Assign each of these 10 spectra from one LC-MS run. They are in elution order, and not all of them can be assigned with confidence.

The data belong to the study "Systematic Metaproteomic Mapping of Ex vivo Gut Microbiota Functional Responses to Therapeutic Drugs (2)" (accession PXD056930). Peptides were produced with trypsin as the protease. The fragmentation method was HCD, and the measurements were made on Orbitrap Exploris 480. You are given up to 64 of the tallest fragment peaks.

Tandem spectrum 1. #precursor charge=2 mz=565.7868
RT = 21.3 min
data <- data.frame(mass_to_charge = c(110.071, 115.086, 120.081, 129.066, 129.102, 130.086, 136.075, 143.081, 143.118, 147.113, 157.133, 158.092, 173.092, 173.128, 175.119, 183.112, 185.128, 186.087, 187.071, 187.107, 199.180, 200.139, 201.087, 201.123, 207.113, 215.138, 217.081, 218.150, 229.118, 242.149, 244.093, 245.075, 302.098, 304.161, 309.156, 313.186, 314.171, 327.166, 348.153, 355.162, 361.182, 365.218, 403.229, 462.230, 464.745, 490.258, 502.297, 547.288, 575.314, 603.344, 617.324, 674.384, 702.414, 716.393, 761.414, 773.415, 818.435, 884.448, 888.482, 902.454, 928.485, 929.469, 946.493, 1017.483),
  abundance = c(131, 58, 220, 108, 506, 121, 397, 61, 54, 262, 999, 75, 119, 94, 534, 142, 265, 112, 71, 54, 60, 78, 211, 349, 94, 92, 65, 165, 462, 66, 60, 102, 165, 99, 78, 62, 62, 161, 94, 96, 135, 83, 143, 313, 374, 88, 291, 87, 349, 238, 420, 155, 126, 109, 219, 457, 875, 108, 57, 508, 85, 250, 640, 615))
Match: unidentified

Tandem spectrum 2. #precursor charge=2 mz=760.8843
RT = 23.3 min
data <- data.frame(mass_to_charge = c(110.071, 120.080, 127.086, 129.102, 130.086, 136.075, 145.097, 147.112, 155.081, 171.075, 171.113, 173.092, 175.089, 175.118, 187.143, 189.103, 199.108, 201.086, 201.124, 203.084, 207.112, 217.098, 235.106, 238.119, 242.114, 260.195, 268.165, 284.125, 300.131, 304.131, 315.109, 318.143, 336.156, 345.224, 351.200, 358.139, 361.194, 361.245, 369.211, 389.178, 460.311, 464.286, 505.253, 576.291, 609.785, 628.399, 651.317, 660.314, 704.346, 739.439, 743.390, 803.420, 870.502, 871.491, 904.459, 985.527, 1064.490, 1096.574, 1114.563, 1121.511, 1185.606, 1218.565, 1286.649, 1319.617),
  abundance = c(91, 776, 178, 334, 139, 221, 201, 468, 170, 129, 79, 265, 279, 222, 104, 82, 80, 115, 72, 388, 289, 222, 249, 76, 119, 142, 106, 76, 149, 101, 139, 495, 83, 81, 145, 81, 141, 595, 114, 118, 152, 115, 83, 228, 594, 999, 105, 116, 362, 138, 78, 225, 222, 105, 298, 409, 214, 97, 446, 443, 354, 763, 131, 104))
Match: FSTAEDNQPAVTIK
Match confidence: 0.99
Also possible: n/a
PTMs: none; Precursor error: +1.5 ppm; Intensity explained: 54%; Cleavages seen: 10 of 13
Explained peaks: y1 = 147.112, y2 = 260.195, y3 = 361.245, y4 = 460.311, y6 = 628.399, y8 = 870.502, y9 = 985.527, y10 = 1114.563, y11 = 1185.606, y12 = 1286.649, b2 = 235.106, b3 = 336.156, y1-H2O = 129.102, y1-NH3 = 130.086, y7-NH3 = 739.439, b2-H2O = 217.098, b3-H2O = 318.143, b4-H2O = 389.178, a2 = 207.112, internal TA-CO = 145.097, internal TA-H2O = 155.081, internal AV = 171.113, internal TA = 173.092, internal AE = 201.086, internal VT = 201.124, internal PAV = 268.165, internal PAVT = 369.211, imm. F = 120.080

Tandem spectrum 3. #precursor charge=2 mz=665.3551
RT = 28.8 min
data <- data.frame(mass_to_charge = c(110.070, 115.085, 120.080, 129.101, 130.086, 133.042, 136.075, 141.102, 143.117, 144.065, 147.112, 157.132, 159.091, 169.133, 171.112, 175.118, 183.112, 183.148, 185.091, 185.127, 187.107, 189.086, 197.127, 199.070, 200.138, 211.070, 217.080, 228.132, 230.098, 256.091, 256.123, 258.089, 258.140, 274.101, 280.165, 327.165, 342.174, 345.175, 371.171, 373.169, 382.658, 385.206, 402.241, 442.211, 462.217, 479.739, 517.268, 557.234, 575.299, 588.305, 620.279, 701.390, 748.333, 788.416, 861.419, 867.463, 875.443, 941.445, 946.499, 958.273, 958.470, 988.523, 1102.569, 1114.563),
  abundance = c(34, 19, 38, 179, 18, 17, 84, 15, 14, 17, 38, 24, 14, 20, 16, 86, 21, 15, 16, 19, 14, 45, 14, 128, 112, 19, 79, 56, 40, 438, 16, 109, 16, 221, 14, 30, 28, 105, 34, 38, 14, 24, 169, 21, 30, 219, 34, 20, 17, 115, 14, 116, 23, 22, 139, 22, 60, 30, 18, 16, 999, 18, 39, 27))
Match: NINISGGVIGEEK
Match confidence: 0.90
Also possible: n/a
PTMs: none; Precursor error: +1.5 ppm; Intensity explained: 14%; Cleavages seen: 7 of 12
Explained peaks: y1 = 147.112, y4 = 462.217, y5 = 575.299, y8 = 788.416, y9 = 875.443, y10 = 988.523, y11 = 1102.569, b2 = 228.132, b3 = 342.174, y1-H2O = 129.101, y1-NH3 = 130.086, y2-H2O = 258.140, a2 = 200.138

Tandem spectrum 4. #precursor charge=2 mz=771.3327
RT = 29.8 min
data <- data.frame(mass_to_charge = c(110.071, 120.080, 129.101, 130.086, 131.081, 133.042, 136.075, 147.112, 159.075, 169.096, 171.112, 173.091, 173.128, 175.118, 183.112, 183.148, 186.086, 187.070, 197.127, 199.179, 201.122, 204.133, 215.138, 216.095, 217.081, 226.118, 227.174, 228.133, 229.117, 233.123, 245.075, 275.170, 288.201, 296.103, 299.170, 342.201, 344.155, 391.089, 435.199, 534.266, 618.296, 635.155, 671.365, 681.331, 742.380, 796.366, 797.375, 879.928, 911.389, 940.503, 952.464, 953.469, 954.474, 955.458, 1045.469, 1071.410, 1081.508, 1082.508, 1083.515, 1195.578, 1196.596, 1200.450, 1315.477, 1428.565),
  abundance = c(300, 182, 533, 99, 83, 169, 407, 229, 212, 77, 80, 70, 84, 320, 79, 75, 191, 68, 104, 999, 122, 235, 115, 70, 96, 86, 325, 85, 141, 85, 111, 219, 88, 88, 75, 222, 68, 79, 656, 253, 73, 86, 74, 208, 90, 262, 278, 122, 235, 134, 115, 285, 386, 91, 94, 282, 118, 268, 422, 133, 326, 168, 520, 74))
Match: ILDEC(cam)DDFVC(cam)AGK
Match confidence: 0.99
Also possible: n/a
PTMs: carbamidomethylation on C5 and carbamidomethylation on C10; Precursor error: -1.9 ppm; Intensity explained: 52%; Cleavages seen: 12 of 12
Explained peaks: y1 = 147.112, y2 = 204.133, y3 = 275.170, y4 = 435.199, y5 = 534.266, y6 = 681.331, y7 = 796.366, y8 = 911.389, y9 = 1071.410, y10 = 1200.450, y11 = 1315.477, y12 = 1428.565, b2 = 227.174, b3 = 342.201, y1-H2O = 129.101, y1-NH3 = 130.086, a2 = 199.179, internal LD-CO = 201.122, internal DE-CO = 217.081, internal LD = 229.117, internal DE = 245.075, internal C(cam)DD = 391.089, imm. F = 120.080, imm. C(cam) = 133.042

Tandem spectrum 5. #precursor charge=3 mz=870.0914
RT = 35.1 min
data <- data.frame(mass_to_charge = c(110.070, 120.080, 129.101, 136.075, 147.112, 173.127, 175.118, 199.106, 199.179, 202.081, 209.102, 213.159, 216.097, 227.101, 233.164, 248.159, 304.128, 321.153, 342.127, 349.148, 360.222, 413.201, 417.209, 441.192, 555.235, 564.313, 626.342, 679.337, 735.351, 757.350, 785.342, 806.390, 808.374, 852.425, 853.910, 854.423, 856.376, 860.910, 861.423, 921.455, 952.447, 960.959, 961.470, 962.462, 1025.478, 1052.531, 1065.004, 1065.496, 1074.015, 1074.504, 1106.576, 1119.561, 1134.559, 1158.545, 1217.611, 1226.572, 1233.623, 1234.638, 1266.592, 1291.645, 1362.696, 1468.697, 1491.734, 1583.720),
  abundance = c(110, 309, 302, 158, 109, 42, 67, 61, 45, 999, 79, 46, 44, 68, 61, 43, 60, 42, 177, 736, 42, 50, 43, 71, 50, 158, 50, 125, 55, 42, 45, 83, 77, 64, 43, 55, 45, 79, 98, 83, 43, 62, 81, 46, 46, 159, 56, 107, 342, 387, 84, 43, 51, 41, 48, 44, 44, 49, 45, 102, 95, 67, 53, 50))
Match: SNFIPEDVNTEAGQGKIEN(deam)GFNVK
Match confidence: 0.99
Also possible: n/a
PTMs: deamidation on N19; Precursor error: +2.7 ppm; Intensity explained: 66%; Cleavages seen: 17 of 23
Explained peaks: y1 = 147.112, y3 = 360.222, y5 = 564.313, y6 = 679.337, y7 = 808.374, y8 = 921.455, y10 = 1106.576, y11 = 1234.638, y12 = 1291.645, y13 = 1362.696, y14 = 1491.734, y16++ = 853.910, y18++ = 960.959, y19++ = 1025.478, y20++ = 1074.015, b2 = 202.081, b3 = 349.148, y1-H2O = 129.101, y11-NH3 = 1217.611, y18-NH3++ = 952.447, y20-H2O++ = 1065.004, y20-NH3++ = 1065.496, b7-H2O = 785.342, a3 = 321.153, internal PE-CO = 199.106, internal NT = 216.097, internal PE = 227.101, internal PED = 342.127, internal PEDV = 441.192, internal PEDVN = 555.235, imm. F = 120.080

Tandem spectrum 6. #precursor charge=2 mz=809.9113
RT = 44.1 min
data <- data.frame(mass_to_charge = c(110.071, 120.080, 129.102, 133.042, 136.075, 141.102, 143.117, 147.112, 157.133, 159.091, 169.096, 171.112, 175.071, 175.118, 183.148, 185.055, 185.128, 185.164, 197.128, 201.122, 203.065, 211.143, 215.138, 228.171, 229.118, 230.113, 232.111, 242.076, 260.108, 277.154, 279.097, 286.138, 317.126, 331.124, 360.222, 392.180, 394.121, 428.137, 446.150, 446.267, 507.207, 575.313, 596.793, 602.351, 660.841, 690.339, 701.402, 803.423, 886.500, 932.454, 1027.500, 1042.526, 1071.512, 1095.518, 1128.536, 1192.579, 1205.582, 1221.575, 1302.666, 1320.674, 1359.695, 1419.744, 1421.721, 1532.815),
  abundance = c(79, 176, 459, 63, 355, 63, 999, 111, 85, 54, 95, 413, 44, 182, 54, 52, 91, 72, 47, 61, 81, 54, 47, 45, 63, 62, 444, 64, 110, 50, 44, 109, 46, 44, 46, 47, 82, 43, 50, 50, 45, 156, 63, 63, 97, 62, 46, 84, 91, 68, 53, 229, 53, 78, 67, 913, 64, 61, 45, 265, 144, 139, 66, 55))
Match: C(cam)VGTDSINAVLEAAAK
Match confidence: 0.75
Also possible: none of these, probability 0.25
Explained peaks: y1 = 147.112, y4 = 360.222, y6 = 602.351, y7 = 701.402, y9 = 886.500, y13 = 1302.666, y14 = 1359.695, b2 = 260.108, b3 = 317.126, y1-H2O = 129.102, y2-NH3 = 201.122, a1 = 133.042, a2 = 232.111

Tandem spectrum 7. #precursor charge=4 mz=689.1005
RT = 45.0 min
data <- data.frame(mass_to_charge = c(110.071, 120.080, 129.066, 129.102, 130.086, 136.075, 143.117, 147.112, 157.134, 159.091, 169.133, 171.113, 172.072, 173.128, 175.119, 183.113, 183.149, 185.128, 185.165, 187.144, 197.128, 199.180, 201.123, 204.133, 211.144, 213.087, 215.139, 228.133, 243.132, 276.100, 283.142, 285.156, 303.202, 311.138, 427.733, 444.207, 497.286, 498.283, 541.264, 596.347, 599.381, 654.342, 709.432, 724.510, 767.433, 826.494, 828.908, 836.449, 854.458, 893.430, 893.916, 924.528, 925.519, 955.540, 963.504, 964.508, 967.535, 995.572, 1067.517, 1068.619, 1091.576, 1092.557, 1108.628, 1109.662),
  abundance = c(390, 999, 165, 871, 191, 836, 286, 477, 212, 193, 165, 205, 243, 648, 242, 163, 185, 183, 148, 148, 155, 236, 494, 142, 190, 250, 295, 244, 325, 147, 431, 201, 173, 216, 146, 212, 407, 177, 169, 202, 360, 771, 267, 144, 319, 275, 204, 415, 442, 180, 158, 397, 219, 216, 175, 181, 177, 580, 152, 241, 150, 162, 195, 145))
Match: KADEPLLSLEGM(ox)DNDLASQLVGHGVK at M+1
Match confidence: 0.95
Also possible: n/a
PTMs: oxidation on M12; Intensity explained: 41%; Cleavages seen: 15 of 25
Explained peaks: y1 = 147.112, y3 = 303.202, y5 = 497.286, y6 = 596.347, y7 = 709.432, y9 = 924.528, y10 = 995.572, y10++ = 498.283, y11 = 1108.628, y16++ = 828.908, y17++ = 893.430, b4 = 444.207, b5 = 541.264, b6 = 654.342, b7 = 767.433, b8 = 854.458, b8++ = 427.733, b9 = 967.535, y1-H2O = 129.102, y1-NH3 = 130.086, b2-NH3 = 183.113, b8-H2O = 836.449, imm. H = 110.071

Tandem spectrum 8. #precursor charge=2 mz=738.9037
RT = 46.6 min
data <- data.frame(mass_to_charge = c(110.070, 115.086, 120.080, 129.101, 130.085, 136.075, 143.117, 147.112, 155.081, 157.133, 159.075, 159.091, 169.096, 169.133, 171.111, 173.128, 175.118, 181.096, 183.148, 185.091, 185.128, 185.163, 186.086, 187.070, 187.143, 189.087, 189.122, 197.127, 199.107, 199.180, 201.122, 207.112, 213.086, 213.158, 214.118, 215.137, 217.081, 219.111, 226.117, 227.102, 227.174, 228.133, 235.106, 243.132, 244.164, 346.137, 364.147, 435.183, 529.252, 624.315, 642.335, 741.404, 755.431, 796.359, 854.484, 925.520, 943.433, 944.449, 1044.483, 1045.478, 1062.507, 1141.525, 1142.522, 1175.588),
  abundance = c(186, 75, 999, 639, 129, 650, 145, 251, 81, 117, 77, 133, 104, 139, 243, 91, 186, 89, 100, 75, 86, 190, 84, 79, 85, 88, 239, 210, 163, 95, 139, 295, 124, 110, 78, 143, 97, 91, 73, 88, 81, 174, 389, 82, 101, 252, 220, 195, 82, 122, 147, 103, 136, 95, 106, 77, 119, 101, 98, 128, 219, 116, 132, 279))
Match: DTFAVGDDKLLIVA
Match confidence: 0.85
Also possible: none of these, probability 0.15
PTMs: none; Precursor error: +3.8 ppm; Intensity explained: 31%; Cleavages seen: 6 of 13
Explained peaks: y2 = 189.122, b2 = 217.081, b3 = 364.147, b4 = 435.183, b10 = 1062.507, b11 = 1175.588, y2-H2O = 171.111, y9-H2O = 925.520, b3-H2O = 346.137, b10-H2O = 1044.483, b10-NH3 = 1045.478, a2 = 189.087, internal AVG = 228.133, imm. F = 120.080

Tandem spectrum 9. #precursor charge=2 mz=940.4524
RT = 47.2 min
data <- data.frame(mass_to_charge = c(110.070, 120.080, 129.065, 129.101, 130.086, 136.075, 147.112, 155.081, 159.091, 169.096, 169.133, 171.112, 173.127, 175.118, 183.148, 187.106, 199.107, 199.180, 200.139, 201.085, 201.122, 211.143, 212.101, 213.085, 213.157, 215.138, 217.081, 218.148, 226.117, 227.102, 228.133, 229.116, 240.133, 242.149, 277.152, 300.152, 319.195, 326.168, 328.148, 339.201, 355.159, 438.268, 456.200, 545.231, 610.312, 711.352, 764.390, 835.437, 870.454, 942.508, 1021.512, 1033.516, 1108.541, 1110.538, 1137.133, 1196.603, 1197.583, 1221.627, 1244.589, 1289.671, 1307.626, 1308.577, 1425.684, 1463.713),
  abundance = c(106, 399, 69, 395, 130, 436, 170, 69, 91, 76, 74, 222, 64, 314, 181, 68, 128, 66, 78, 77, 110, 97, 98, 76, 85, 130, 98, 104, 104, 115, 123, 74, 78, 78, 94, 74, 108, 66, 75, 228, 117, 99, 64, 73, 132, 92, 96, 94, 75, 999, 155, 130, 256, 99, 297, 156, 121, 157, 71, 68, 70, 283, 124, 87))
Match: TDAEGNALSWASAGGLGFR
Match confidence: 0.90
Also possible: n/a
PTMs: none; Precursor error: +2.2 ppm; Intensity explained: 19%; Cleavages seen: 8 of 18
Explained peaks: y1 = 175.118, y8 = 764.390, y9 = 835.437, y10 = 1021.512, y11 = 1108.541, y12 = 1221.627, y15 = 1463.713, b2 = 217.081, imm. F = 120.080, imm. W = 159.091

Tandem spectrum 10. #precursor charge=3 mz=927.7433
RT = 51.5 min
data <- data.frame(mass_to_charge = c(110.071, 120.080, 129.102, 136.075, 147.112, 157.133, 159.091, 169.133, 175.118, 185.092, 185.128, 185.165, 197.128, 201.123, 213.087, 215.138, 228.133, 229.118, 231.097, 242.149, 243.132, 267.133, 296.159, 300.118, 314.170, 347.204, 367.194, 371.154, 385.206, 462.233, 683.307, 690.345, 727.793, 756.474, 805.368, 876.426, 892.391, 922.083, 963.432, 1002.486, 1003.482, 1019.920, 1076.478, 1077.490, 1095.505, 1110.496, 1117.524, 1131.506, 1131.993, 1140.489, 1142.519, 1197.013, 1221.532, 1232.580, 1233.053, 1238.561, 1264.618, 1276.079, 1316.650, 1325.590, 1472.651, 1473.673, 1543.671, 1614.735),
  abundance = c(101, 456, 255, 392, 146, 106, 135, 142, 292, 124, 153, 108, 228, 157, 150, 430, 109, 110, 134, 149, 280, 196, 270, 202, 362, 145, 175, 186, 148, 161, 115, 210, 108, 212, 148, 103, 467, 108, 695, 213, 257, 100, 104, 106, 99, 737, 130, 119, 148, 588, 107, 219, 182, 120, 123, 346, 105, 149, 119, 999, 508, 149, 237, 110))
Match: unknown